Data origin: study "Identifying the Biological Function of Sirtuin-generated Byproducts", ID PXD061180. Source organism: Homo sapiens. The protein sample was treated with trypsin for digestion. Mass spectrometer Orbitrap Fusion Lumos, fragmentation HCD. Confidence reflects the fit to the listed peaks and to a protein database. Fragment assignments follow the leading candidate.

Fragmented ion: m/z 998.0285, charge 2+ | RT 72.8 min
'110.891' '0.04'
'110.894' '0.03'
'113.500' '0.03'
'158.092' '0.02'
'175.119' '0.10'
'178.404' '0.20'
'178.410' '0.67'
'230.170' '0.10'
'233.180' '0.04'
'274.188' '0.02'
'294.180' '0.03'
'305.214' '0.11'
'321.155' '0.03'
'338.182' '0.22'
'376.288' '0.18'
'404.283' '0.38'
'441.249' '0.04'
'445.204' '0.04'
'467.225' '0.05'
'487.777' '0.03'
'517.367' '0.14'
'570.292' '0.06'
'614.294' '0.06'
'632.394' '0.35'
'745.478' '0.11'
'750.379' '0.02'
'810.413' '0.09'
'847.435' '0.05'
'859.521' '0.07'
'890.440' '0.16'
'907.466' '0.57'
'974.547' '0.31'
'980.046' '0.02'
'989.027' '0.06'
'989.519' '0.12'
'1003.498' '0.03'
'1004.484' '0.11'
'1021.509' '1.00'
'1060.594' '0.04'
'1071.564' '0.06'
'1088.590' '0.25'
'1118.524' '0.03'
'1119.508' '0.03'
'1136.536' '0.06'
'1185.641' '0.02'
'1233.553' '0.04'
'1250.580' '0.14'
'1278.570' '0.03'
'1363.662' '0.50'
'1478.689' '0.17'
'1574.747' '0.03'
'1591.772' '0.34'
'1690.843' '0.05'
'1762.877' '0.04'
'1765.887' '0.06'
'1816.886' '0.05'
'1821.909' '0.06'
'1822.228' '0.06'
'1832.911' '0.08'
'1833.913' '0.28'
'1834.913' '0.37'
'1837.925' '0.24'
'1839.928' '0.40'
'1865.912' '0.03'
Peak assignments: 158.092 [y1-NH3], 175.119 [y1], 294.180 [internal-PPV], 305.214 [whole tag], 321.155 [y2-NH3], 338.182 [y2], 376.288 [a1], 404.283 [b1], 441.249 [internal-PPVF], 467.225 [y3], 517.367 [b2], 570.292 [internal-PPVFE], 614.294 [y4], 632.394 [b3], 745.478 [b4], 810.413 [y6], 859.521 [b5], 890.440 [y7-NH3], 907.466 [y7], 974.547 [b6], 989.027 [precursor-H2O++], 989.519 [precursor-NH3++], 1003.498 [y8-H2O], 1004.484 [y8-NH3], 1021.509 [y8], 1060.594 [a7], 1071.564 [b7-NH3], 1088.590 [b7], 1118.524 [y9-H2O], 1119.508 [y9-NH3], 1136.536 [y9], 1185.641 [b8], 1233.553 [y10-NH3], 1250.580 [y10], 1363.662 [y11], 1478.689 [y12], 1574.747 [y13-NH3], 1591.772 [y13]
Potential peptides: {"[TMTpro]-VLDINDNPPVFEYR": "firm, 99%"}
PTMs: a TMTpro tag on the N-terminus
Molecular formula: C85[13C]7H140N20[15N]2O27
Error: -0.5 ppm
Bond coverage: 12 of 13
From protein: Protocadherin Fat 1 (FAT1, Q14517)
Protein's organism: Homo sapiens
Measured neutral mass: 1994.042 Da
Residues the ladder does not order: P9-V10